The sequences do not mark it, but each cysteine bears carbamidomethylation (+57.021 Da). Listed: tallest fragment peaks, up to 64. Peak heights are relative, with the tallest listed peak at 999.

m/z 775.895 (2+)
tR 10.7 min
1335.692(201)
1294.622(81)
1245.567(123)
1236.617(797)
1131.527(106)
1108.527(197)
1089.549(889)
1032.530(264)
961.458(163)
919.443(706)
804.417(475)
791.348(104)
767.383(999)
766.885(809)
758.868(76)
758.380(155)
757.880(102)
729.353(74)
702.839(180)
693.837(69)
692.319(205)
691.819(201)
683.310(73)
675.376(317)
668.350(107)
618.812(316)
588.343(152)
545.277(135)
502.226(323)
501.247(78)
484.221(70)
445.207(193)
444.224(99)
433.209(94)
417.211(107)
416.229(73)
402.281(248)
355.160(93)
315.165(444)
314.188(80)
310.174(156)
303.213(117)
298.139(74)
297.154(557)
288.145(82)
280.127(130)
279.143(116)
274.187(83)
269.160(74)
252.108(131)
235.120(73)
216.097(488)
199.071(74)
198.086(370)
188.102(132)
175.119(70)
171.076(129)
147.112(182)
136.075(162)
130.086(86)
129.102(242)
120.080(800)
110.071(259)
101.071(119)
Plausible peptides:
1) QSVFGLDESGEVRK: secure
Mods: none
Calculated mass: 1549.7736 Da
Share of listed intensity explained: 76%
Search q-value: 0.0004
From protein: Major vault protein alpha (mvpA, P34118)
Taxon: Dictyostelium discoideum
Order not fixed by the main ion series: Q1-S2, G10-E11
Peak annotations:
1335.692(201) <y12>
1294.622(81) <?>
1245.567(123) <?>
1236.617(797) <y11>
1131.527(106) <?>
1108.527(197) <?>
1089.549(889) <y10>
1032.530(264) <y9>
961.458(163) <?>
919.443(706) <y8>
804.417(475) <y7>
791.348(104) <?>
767.383(999) <precursor-NH3++>
766.885(809) <precursor-H2O++>
758.868(76) <?>
758.380(155) <?>
757.880(102) <?>
729.353(74) <b7-H2O>
702.839(180) <b13++>
693.837(69) <b13-H2O++>
692.319(205) <?>
691.819(201) <?>
683.310(73) <?>
675.376(317) <y6>
668.350(107) <y12++>
618.812(316) <y11++>
588.343(152) <y5>
545.277(135) <y10++>
502.226(323) <b5-NH3>
501.247(78) <b5-H2O>
484.221(70) <?>
445.207(193) <b4-NH3>
444.224(99) <b4-H2O>
433.209(94) <internal FGLD>
417.211(107) <?>
416.229(73) <?>
402.281(248) <y3>
355.160(93) <?>
315.165(444) <b3>
314.188(80) <?>
310.174(156) <?>
303.213(117) <y2>
298.139(74) <b3-NH3>
297.154(557) <b3-H2O>
288.145(82) <?>
280.127(130) <?>
279.143(116) <?>
274.187(83) <?>
269.160(74) <?>
252.108(131) <?>
235.120(73) <?>
216.097(488) <b2>
199.071(74) <b2-NH3>
198.086(370) <b2-H2O>
188.102(132) <a2>
175.119(70) <?>
171.076(129) <?>
147.112(182) <y1>
136.075(162) <?>
130.086(86) <y1-NH3>
129.102(242) <y1-H2O>
120.080(800) <imm. F>
110.071(259) <?>
101.071(119) <a1>

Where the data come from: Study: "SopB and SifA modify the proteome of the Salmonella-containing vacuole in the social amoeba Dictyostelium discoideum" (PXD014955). Species in the dataset: Dictyostelium discoideum and Salmonella enterica subsp. enterica serovar Typhimurium str. 14028S. The sample: fraction: gel slice 3. Digestion enzyme: trypsin. The measurements used Q Exactive as the mass spectrometer and HCD for fragmentation.